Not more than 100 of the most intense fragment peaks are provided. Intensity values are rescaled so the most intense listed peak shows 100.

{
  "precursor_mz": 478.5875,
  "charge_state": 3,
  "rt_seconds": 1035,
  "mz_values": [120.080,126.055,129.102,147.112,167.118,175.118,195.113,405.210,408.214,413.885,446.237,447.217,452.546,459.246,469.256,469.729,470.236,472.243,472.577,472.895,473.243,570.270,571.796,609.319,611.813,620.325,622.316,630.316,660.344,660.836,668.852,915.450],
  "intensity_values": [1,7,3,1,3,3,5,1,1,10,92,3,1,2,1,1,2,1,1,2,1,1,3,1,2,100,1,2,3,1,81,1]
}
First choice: PPPARPLGNETER
Estimated confidence: 99%
Calculated monoisotopic mass: 1432.7423 Da | Error: -1.1 ppm | Explained intensity: 90% | Bond coverage: 6 of 12 | Observed mass: 1432.741 Da | Residues the ladder does not order: A4-R5, P6-E10, T11-E12
Matched peaks: a2 (167.118) | y1 (175.118) | b2 (195.113) | y3 (405.210) | y11^3+ (413.885) | y12^3+ (446.237) | y10^2+ (571.796) | y11-NH3^2+ (611.813) | y11^2+ (620.325) | b12^2+ (630.316) | y12-NH3^2+ (660.344) | y12^2+ (668.852) | y8 (915.450)

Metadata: Experimental condition: run type: standard. The method of fragmentation was HCD. The sample consists of synthetic peptides.